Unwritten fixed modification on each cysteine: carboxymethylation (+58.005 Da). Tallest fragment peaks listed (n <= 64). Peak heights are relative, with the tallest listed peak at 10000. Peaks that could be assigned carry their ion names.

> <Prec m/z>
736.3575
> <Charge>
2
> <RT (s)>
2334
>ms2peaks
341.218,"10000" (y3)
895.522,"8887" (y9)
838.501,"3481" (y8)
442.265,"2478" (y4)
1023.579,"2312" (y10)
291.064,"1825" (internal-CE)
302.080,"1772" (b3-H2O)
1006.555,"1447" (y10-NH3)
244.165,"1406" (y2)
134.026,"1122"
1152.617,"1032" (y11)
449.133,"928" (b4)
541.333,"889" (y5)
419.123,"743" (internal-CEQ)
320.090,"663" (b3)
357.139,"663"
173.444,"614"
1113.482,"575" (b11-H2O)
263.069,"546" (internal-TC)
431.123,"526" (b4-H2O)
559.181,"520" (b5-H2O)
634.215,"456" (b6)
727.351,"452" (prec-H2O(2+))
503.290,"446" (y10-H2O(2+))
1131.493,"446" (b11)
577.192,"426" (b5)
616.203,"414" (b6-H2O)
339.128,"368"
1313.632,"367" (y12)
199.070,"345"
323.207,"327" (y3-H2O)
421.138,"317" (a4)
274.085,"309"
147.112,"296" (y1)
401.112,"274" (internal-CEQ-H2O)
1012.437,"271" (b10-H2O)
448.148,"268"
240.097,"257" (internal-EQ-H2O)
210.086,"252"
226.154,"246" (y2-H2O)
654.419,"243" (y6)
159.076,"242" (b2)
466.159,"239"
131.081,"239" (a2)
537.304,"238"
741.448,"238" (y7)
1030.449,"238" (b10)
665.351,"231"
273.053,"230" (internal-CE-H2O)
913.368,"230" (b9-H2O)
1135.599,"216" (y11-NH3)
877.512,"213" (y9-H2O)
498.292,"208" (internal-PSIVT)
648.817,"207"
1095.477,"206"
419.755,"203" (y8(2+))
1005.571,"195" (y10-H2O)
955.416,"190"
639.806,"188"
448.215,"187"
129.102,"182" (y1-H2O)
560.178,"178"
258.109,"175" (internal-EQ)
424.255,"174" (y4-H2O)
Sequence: GTCEQGPSIVTPPK 99%
Modified residues: only the fixed ones
Chemical formula: C62H102N16O23S
Calculated mass: 1470.7024 Da
Mass error: -1.4 ppm
Matched intensity: 89%
Backbone bonds with an ion: 12 of 13
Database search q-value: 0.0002
From protein: Insulin-like growth factor-binding protein 7 (IGFBP7, Q16270)
Protein positions: 154-167
Species: Homo sapiens
Measured neutral mass: 1470.700 Da
Residues the ladder does not order: G1-T2

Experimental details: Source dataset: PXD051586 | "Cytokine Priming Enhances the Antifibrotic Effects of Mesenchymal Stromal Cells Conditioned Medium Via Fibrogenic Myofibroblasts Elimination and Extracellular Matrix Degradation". Source organism: Homo sapiens. Conditions of this sample: strain: adipose-derived mesenchymal stromal cells; material: conditioned medium; treatment: none (resting); extract: proteins retained on 3 kDa filter. The sample was digested using trypsin. What were the spectra measured on? Orbitrap Fusion.